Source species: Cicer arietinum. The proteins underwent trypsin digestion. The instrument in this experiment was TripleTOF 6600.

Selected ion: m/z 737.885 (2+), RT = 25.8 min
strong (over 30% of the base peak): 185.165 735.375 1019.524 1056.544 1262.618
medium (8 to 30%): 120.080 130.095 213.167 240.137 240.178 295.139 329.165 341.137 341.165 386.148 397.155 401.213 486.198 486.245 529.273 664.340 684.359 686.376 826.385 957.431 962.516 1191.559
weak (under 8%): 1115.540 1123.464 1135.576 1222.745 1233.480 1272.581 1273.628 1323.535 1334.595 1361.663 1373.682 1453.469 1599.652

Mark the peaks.
imm. F at 120.080 | a(2) at 185.165 | y(6) at 664.340 | y(7) at 735.375 | y(10) at 962.516 | y(11) at 1019.524 | b(13) at 1056.544 | y(13) at 1191.559 | y(14) at 1262.618 | y(15) at 1361.663

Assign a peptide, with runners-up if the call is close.
IVAGDGGGIAASSFPR
Certainty: confident

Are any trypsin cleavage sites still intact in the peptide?
There are none.

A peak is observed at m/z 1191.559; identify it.
The identity of the m/z 1191.559 peak is y(13): the last 13 residues (GDGGGIAASSFPR), charge 1+.

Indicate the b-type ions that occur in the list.
b13.